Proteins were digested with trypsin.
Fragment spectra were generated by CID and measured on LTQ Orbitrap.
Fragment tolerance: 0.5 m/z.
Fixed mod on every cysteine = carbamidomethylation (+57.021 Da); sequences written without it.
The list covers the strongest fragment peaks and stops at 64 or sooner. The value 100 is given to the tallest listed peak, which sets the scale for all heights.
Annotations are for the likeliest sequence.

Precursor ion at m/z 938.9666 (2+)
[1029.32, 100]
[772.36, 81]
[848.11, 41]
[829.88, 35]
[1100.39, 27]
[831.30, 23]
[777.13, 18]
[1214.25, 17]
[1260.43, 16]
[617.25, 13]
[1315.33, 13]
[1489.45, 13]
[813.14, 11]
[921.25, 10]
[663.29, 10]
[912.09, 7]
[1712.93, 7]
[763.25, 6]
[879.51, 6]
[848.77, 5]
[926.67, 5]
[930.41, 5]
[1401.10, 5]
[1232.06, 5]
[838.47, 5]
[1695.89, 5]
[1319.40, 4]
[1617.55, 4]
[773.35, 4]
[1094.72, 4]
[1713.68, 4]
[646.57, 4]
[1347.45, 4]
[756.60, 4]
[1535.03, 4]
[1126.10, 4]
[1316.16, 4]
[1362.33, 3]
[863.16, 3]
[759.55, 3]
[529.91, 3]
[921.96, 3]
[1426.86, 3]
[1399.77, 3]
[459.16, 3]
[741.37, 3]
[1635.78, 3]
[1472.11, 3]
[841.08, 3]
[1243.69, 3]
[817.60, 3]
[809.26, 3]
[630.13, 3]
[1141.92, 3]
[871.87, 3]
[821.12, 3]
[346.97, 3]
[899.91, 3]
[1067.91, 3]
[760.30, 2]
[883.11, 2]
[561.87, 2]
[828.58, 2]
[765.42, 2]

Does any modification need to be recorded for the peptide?
No reportable modification.

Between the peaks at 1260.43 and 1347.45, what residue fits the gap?
The residue mass of serine (S) is 87.03, which matches the gap of 87.02.

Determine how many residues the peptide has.
18 amino acid residues.

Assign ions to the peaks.
- 1029.32: y10
- 772.36: y15++
- 848.11: b8
- 829.88: y16++
- 1100.39: y11
- 831.30: b8-NH3
- 777.13: b7
- 1214.25: y12
- 1260.43: b12
- 617.25: y6
- 1315.33: y13
- 1489.45: b15
- 663.29: b6
- 1319.40: a13
- 1617.55: b16
- 1713.68: b17-NH3
- 1347.45: b13
- 1316.16: y13 13C
- 459.16: y4
- 760.30: b7-NH3
- 561.87: b5

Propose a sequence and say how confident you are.
AFDPMTNAPSEVSAAQLK - almost certain

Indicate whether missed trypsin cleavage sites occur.
No missed cleavages.

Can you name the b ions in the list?
b5, b6, b7, b8, b12, b13, b15 and b16.